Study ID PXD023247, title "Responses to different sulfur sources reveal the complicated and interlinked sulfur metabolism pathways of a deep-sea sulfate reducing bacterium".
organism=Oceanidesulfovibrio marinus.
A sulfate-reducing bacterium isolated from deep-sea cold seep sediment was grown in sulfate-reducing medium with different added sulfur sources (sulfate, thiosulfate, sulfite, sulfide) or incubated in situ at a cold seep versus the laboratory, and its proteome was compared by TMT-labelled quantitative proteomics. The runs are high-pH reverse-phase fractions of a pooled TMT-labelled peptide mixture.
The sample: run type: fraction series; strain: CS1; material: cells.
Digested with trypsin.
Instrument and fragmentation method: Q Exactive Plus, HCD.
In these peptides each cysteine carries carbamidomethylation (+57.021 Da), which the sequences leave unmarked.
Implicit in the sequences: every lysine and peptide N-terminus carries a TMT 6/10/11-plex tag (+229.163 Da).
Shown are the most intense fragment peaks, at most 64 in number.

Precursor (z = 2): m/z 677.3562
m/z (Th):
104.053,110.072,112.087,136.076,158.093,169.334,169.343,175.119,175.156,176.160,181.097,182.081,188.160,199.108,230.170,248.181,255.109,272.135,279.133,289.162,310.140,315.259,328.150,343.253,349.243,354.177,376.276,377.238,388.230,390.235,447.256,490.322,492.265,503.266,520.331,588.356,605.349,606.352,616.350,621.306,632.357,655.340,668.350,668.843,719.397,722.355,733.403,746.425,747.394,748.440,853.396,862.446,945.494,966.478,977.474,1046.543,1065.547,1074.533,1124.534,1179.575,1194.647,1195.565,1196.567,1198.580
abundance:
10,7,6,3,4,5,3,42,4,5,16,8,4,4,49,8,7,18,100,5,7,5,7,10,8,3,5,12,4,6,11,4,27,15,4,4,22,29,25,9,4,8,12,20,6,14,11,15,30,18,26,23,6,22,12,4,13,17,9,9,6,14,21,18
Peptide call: FDETMLVNR
Reliability: 99%
Runners-up: none
Mods: only the fixed ones | Monoisotopic mass: 1352.6961 Da | Mass error: +1.3 ppm | Explained intensity: 41% | Backbone bonds with an ion: 8 of 8 | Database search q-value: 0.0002 | Measured neutral mass: 1352.698 Da | Stretches of unproven order: none
Assigned peaks: Imm-M 104.053 | Imm-R-NH3 112.087 | y1-NH3 158.093 | y1 175.119 | intact tag 230.170 | y2-NH3 272.135 | y2 289.162 | a1 349.243 | b1 377.238 | y3 388.230 | b2 492.265 | b3 621.306 | y5 632.357 | p-H2O++ 668.350 | p-NH3++ 668.843 | b4 722.355 | y6 733.403 | b5 853.396 | y7 862.446 | b6 966.478 | y8 977.474 | b7 1065.547